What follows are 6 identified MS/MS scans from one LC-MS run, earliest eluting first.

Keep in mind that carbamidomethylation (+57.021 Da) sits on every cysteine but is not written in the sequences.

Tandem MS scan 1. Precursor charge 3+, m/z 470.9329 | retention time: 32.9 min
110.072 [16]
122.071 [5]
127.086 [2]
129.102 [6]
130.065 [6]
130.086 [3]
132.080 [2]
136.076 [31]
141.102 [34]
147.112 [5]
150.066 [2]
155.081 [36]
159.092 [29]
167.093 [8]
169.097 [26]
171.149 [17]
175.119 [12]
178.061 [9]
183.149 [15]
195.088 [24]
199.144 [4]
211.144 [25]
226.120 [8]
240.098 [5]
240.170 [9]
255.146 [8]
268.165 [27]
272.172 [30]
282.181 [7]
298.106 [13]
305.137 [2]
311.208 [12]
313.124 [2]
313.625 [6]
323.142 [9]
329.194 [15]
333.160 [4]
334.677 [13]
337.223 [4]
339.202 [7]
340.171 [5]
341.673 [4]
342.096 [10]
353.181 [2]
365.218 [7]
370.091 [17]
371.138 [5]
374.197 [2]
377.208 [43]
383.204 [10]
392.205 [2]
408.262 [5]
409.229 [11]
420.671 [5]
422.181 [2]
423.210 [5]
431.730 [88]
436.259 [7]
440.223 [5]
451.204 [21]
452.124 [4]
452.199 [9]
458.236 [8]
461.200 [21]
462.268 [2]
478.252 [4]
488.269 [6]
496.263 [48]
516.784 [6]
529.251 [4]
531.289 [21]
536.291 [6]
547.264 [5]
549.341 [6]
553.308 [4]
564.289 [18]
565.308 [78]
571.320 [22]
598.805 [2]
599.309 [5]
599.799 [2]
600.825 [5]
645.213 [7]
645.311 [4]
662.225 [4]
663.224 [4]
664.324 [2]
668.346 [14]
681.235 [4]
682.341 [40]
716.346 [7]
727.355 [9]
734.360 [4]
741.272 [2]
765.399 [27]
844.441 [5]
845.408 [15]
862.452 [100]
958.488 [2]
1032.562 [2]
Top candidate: LPAPGLPPHGQQAK - 99%
Annotation: 110.072 imm. H, 129.102 y1-H2O, 130.086 y1-NH3, 147.112 y1, 183.149 a2, 211.144 b2, 226.120 APG internal, 268.165 PGL internal, 282.181 b3, 334.677 y6++, 339.202 APGL internal, 365.218 PGLP internal, 377.208 y11+++, 383.204 y7++, 408.262 a5, 431.730 y8++, 436.259 b5, 451.204 HGQQ internal, 462.268 PGLPP internal, 488.269 y9++, 516.784 y10++, 531.289 y5, 549.341 b6, 565.308 y11++, 600.825 y12++, 645.311 PPHGQQ internal, 668.346 y6, 765.399 y7, 862.452 y8, 1032.562 y10

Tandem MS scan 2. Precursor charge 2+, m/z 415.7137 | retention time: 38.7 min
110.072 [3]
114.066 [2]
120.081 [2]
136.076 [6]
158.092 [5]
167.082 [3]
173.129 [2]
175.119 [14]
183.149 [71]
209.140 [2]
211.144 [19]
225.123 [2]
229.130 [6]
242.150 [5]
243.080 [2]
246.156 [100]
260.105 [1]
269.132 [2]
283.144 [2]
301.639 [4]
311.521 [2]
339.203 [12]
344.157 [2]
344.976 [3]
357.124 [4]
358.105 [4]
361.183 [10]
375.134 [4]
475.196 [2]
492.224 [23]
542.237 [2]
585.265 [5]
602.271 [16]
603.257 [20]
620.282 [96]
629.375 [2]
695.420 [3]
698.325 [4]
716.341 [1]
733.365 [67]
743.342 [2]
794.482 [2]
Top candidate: PLQMDAR - 99%
Annotation: 158.092 y1-NH3, 175.119 y1, 183.149 a2, 211.144 b2, 229.130 y2-NH3, 242.150 LQ internal, 246.156 y2, 260.105 QM internal, 301.639 y5-H2O++, 339.203 b3, 344.157 y3-NH3, 361.183 y3, 375.134 QMD internal, 475.196 y4-NH3, 492.224 y4, 585.265 b5, 602.271 y5-H2O, 603.257 y5-NH3, 620.282 y5, 716.341 y6-NH3, 733.365 y6

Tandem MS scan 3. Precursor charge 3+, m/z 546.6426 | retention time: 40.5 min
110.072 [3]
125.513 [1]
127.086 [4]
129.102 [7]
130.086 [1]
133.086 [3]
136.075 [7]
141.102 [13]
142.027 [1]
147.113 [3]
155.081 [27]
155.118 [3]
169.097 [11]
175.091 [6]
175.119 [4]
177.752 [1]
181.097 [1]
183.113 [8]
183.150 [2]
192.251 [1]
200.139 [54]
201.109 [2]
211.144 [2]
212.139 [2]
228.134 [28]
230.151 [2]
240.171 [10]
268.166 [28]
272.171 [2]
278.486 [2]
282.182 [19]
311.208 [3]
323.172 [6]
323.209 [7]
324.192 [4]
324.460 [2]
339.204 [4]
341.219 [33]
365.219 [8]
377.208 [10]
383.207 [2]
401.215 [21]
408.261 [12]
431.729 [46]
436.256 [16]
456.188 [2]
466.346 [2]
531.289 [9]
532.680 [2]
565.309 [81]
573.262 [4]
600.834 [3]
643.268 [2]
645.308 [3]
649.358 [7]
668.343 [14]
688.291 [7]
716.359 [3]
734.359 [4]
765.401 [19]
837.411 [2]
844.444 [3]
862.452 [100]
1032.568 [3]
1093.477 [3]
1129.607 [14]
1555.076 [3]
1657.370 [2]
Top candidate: NLLPAPGLPPHGQQAK - 99%
Annotation: 110.072 imm. H, 127.086 PG-CO internal, 129.102 y1-H2O, 130.086 y1-NH3, 141.102 PA-CO internal, 147.113 y1, 155.081 PG internal, 169.097 PA internal, 183.150 LP-CO internal, 200.139 a2, 211.144 LP internal, 228.134 b2, 268.166 PGL internal, 282.182 LPA internal, 323.172 PAPG internal, 323.209 b3-H2O, 324.192 b3-NH3, 339.204 APGL internal, 341.219 b3, 365.219 PGLP internal, 383.207 y7++, 431.729 y8++, 436.256 PAPGL internal, 531.289 y5, 565.309 y11++, 600.834 y12++, 645.308 PPHGQQ internal, 649.358 y13++, 668.343 y6, 765.401 y7, 862.452 y8, 1032.568 y10, 1129.607 y11

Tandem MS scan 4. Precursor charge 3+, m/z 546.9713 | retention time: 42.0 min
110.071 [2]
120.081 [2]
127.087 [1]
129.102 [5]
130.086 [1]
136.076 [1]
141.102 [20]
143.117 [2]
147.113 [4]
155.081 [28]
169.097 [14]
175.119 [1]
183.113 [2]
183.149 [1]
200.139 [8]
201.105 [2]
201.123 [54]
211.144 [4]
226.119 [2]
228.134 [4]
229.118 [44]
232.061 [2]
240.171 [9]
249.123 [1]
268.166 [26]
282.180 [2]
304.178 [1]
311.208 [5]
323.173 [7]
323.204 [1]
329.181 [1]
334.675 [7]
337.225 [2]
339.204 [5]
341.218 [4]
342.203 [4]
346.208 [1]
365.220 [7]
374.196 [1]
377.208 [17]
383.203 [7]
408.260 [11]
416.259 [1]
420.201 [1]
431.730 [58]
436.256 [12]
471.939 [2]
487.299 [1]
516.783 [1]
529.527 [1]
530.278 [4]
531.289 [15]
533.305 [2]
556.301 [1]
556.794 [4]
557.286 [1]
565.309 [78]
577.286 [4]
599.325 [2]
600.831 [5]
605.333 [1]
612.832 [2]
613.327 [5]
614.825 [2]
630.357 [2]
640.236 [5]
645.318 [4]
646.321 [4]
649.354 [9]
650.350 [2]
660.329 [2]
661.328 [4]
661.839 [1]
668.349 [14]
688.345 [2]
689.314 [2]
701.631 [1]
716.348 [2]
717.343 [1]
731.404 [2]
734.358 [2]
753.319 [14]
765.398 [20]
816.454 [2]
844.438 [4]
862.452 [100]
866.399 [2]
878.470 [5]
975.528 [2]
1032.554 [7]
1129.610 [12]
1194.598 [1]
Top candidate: N[Deamidated]LLPAPGLPPHGQQAK - 99%
Annotation: 110.071 imm. H, 127.087 PG-CO internal, 129.102 y1-H2O, 130.086 y1-NH3, 141.102 PA-CO internal, 147.113 y1, 155.081 PG internal, 169.097 PA internal, 183.149 LP-CO internal, 200.139 y2-H2O, 201.123 a2, 211.144 LP internal, 226.119 APG internal, 229.118 b2, 268.166 PGL internal, 282.180 LPA internal, 323.173 PAPG internal, 329.181 y3-NH3, 334.675 y6++, 339.204 APGL internal, 342.203 b3, 346.208 y3, 365.220 PGLP internal, 383.203 y7++, 420.201 PHGQ internal, 431.730 y8++, 436.256 PAPGL internal, 516.783 y10++, 531.289 y5, 533.305 PAPGLP internal, 556.794 y11-NH3++, 565.309 y11++, 599.325 PGLPPH internal, 600.831 y12++, 649.354 y13++, 668.349 y6, 765.398 y7, 862.452 y8, 975.528 y9, 1032.554 y10, 1129.610 y11

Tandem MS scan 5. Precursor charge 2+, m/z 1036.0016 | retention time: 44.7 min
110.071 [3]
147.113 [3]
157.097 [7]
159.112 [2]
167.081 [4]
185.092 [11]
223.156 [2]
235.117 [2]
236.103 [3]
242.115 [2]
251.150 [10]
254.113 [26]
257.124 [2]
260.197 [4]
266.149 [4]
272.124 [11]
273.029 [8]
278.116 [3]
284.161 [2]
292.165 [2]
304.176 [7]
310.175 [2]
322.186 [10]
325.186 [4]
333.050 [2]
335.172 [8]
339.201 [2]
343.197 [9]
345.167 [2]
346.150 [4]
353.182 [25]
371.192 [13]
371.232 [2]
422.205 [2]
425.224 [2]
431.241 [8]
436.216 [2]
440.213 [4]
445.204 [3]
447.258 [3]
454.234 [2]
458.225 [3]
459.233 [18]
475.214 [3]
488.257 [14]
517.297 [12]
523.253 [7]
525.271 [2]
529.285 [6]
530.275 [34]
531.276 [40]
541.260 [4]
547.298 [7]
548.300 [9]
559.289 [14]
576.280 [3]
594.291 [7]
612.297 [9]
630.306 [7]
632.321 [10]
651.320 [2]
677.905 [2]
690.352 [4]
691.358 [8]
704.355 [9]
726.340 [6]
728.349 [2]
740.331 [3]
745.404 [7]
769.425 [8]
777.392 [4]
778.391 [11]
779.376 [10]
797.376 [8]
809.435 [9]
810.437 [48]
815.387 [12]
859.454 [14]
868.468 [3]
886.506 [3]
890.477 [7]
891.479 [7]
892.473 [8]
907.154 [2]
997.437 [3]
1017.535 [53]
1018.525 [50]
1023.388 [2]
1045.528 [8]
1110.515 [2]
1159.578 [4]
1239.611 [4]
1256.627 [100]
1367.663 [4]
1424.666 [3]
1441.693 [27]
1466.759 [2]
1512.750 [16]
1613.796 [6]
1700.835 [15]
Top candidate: SPSVSTAGQPNWNLDEQLK - 90%
Annotation: 147.113 y1, 157.097 a2, 167.081 b2-H2O, 185.092 b2, 254.113 b3-H2O, 257.124 AGQ internal, 260.197 y2, 266.149 PSV-H2O internal, 272.124 b3, 284.161 PSV internal, 343.197 a4, 353.182 b4-H2O, 371.192 b4, 371.232 y3-NH3, 440.213 b5-H2O, 458.225 b5, 517.297 y4, 541.260 b6-H2O, 612.297 b7-H2O, 630.306 b7, 632.321 y5, 740.331 PNWNLD internal, 745.404 y6, 797.376 b9-H2O, 815.387 b9, 859.454 y7, 1045.528 y8, 1159.578 y9, 1239.611 y10-NH3, 1256.627 y10, 1367.663 y11-NH3, 1424.666 y12-NH3, 1441.693 y12, 1512.750 y13, 1613.796 y14, 1700.835 y15

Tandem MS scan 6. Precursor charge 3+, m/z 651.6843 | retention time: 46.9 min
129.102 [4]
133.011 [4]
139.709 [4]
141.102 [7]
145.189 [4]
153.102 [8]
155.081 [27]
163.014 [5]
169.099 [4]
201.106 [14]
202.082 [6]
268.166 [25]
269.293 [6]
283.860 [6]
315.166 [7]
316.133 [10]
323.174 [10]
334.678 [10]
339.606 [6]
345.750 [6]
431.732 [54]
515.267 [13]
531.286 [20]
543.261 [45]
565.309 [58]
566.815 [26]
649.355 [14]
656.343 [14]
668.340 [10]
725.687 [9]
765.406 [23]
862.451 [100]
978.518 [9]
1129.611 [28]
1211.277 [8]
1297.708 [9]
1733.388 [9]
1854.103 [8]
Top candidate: PMSNLLPAPGLPPHGQQAK - 99%
Annotation: 129.102 y1-H2O, 141.102 PA-CO internal, 155.081 PG internal, 169.099 PA internal, 201.106 a2, 202.082 SN internal, 268.166 PGL internal, 315.166 SNL internal, 316.133 b3, 323.174 PAPG internal, 334.678 y6++, 431.732 y8++, 515.267 a5, 531.286 y5, 543.261 b5, 565.309 y11++, 649.355 y13++, 656.343 b6, 668.340 y6, 765.406 y7, 862.451 y8, 978.518 b10, 1129.611 y11, 1297.708 y13

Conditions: Taxonomy: Homo sapiens. The spectra were recorded with HCD fragmentation.